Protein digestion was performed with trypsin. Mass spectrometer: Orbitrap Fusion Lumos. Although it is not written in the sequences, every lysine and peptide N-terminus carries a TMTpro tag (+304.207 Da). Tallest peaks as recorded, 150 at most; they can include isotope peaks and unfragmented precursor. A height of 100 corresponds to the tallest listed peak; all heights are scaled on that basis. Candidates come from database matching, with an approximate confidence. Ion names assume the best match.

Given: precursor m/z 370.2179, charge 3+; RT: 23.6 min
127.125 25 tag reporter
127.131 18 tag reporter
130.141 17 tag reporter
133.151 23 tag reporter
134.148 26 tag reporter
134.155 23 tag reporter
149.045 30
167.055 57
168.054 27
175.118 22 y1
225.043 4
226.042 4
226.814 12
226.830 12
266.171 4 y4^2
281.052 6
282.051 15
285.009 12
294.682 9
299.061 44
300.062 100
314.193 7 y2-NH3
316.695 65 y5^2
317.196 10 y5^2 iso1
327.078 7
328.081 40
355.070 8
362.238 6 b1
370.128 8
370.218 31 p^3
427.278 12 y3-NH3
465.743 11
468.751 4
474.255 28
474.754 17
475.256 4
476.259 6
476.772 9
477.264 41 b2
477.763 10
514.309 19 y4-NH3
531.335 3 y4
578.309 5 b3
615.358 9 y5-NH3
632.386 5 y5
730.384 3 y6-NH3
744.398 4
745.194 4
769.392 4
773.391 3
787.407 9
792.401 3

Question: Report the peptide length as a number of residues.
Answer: It has 7 residues.

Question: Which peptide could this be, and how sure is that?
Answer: GDTSIRR, highly likely

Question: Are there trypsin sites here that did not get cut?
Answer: It contains 1, located after R6.

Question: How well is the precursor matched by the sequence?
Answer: Theoretical m/z 370.2180; mass error -0.2 ppm.

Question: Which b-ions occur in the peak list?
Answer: b1, b2 and b3.

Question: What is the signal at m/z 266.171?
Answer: m/z 266.171 = y4^2; the last 4 residues (SIRR), charge 2+.